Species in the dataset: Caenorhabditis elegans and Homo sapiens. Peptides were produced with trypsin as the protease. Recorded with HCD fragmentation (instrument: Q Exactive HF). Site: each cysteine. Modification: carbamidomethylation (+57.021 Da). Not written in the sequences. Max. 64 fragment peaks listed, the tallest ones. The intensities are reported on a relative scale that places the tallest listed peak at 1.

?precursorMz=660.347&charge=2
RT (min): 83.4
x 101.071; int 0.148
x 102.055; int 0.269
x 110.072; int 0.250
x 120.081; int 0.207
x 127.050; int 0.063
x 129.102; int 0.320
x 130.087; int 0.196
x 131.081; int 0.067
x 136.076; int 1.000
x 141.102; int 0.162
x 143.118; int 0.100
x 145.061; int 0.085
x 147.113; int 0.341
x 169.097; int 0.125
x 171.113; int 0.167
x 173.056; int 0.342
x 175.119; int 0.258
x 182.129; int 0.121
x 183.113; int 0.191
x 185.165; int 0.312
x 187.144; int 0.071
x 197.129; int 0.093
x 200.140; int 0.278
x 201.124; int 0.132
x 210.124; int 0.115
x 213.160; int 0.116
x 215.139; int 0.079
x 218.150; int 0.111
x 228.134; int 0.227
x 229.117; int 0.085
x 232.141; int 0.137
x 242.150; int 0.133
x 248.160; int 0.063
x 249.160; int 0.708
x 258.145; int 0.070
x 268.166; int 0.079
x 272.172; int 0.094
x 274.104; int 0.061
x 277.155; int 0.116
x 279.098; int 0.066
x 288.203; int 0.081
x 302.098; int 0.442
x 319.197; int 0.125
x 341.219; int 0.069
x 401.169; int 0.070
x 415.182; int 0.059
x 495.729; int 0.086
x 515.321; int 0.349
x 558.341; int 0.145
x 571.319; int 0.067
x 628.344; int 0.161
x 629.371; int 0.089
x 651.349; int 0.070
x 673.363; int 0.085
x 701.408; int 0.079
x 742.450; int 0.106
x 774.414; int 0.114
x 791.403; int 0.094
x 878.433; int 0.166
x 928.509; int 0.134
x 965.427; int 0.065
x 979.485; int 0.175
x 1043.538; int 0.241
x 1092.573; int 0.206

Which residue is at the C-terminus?
Lysine, i.e. K.

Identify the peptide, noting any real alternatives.
LYDGELNPVATK (99%)

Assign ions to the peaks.
147.113	y1
248.160	y2
319.197	y3
515.321	y5
742.450	y7
928.509	y9
1043.538	y10
277.155	b2
129.102	y1-H2O
130.087	y1-NH3
249.160	a2
268.166	int(PVA)
302.098	int(DGE)
415.182	int(DGEL)
102.055	immonium E
136.076	immonium Y

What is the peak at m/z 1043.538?
At m/z 1043.538: y10, corresponding to the last 10 residues (DGELNPVATK), charge 1+.

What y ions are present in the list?
y1, y2, y3, y5, y7, y9 and y10.

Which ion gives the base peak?
m/z 136.076 represents immonium Y, namely the immonium ion of tyrosine.

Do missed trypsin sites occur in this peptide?
Zero.